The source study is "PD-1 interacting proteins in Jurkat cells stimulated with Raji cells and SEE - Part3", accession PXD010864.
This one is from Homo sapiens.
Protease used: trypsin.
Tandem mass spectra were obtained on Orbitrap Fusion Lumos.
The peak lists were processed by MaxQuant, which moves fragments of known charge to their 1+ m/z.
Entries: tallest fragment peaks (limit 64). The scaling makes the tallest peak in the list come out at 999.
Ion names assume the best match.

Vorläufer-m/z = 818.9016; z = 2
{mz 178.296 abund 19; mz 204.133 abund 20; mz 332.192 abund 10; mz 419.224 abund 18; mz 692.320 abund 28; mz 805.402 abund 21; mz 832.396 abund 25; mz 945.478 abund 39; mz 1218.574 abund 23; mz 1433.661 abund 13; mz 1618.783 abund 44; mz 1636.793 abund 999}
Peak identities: y2+ (204.133); y4+ (332.192); y5+ (419.224); y8+ (692.320); y9+ (805.402); b7+ (832.396); b8+ (945.478); b11+ (1218.574); b14+ (1433.661); prec+ (1636.793)
Match: SRDTC[Carbamidomethyl]IVISGESGAGK
Estimated confidence: highly likely
Calculated mass: 1635.7886 Da | Precursor mass error: +0.0 ppm | Matched intensity: 95% | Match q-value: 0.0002